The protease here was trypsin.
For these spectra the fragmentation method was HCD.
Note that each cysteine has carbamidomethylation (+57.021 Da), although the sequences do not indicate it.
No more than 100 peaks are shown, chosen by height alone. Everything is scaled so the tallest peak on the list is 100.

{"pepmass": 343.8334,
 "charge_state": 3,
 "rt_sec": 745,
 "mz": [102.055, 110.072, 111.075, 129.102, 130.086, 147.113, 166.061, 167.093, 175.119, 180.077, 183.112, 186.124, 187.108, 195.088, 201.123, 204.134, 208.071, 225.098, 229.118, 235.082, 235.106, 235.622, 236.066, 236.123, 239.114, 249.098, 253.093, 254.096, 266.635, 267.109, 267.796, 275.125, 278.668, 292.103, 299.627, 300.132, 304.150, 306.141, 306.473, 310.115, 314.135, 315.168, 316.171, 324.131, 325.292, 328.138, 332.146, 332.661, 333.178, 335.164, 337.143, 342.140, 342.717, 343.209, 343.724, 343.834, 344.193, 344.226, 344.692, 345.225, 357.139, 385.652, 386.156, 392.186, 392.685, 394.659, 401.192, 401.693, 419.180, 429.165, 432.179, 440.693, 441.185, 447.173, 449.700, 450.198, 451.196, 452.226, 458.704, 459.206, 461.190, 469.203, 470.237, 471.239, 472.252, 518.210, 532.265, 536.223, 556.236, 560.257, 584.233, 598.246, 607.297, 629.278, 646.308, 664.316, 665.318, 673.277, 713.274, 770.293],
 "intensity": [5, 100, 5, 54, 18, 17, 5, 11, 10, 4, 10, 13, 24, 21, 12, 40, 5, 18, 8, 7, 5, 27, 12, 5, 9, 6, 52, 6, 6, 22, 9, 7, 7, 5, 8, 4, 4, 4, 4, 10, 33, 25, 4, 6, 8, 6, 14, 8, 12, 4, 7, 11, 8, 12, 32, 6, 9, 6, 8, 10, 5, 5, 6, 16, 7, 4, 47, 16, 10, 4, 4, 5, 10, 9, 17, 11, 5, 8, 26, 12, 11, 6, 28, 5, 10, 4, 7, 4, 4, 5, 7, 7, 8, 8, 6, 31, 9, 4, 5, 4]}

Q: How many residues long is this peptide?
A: It has 9 residues.

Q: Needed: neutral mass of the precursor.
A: Mass (neutral) 1028.478 Da, computed as (m/z − 1.00728) × 3.

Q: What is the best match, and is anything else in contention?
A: IDHGHHEGK
Estimated confidence: almost certain, 99%

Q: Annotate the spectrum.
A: 102.055 immonium E, 110.072 immonium H, 111.075 immonium H isotope, 129.102 y1-H2O, 130.086 y1-NH3, 147.113 y1, 167.093 y3^2, 186.124 y2-H2O, 187.108 y2-NH3, 195.088 HG internal, 201.123 a2, 204.134 y2, 225.098 DH-CO internal, 229.118 b2, 235.622 y4^2, 236.123 y4^2 isotope, 239.114 HE-CO internal, 249.098 HE-H2O internal, 253.093 DH internal, 254.096 DH internal isotope, 267.109 HE internal, 267.796 y7^3, 275.125 HH internal, 304.150 y5^2, 306.141 y8^3, 306.473 y8^3 isotope, 310.115 DHG internal, 315.168 y3-H2O, 316.171 y3-H2O isotope, 324.131 HEG internal, 332.146 HGH internal, 332.661 y6^2, 333.178 y3, 343.834 prec^3, 392.186 y7-H2O^2, 392.685 y7-H2O^2 isotope, 401.192 y7^2, 401.693 y7^2 isotope, 447.173 DHGH internal, 449.700 y8-H2O^2, 450.198 y8-H2O^2 isotope, 452.226 y4-H2O, 458.704 y8^2, 459.206 y8^2 isotope, 461.190 GHHE internal, 469.203 HGHH internal, 470.237 y4, 471.239 y4 isotope, 532.265 a5, 560.257 b5, 607.297 y5, 646.308 y6-H2O, 664.316 y6, 665.318 y6 isotope